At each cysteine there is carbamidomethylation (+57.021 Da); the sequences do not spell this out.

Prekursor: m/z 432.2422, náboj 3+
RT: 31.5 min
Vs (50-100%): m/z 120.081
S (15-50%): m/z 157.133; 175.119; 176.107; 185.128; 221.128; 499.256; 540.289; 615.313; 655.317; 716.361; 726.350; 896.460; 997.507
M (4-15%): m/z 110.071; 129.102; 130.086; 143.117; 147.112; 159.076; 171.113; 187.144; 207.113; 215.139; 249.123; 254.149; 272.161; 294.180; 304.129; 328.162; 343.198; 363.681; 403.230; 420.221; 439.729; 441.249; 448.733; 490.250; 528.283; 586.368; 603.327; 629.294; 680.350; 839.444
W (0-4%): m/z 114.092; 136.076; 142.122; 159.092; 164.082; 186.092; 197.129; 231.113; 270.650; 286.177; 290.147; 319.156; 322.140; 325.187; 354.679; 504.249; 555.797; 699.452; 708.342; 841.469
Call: IAITGLAN[+0.9840]HLDR
Posterior probability: 99%
Precursor error: +0.5 ppm; Intensity explained: 55%; Backbone bonds with an ion: 10 of 11; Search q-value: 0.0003
Peak labels: H immonium = 110.07, internal GL-CO = 143.12, a2 = 157.13, internal TG = 159.08, internal GL = 171.11, y1 = 175.12, b2 = 185.13, internal IT-CO = 187.14, internal IT-H2O = 197.13, internal IT = 215.14, internal ITG-H2O = 254.15, y4++ = 270.65, internal ITG = 272.16, internal AIT = 286.18, y2 = 290.15, y5-H2O++ = 319.16, y5++ = 328.16, internal AITG = 343.20, y6-H2O++ = 354.68, y6++ = 363.68, y3 = 403.23, y7++ = 420.22, y8-H2O++ = 439.73, y8++ = 448.73, y9-H2O++ = 490.25, y9++ = 499.26, y4 = 540.29, y10++ = 555.80, y5 = 655.32, y6-H2O = 708.34, y6 = 726.35, y7 = 839.44, y8 = 896.46, y9 = 997.51

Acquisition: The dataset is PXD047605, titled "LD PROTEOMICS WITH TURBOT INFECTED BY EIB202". The specimen is from Scophthalmus maximus. Conditions of this sample: material: liver lipid droplets; time: 48 hours post-injection; treatment: PBS injection (control). The protease used was trypsin. Instrument: Q Exactive HF, HCD.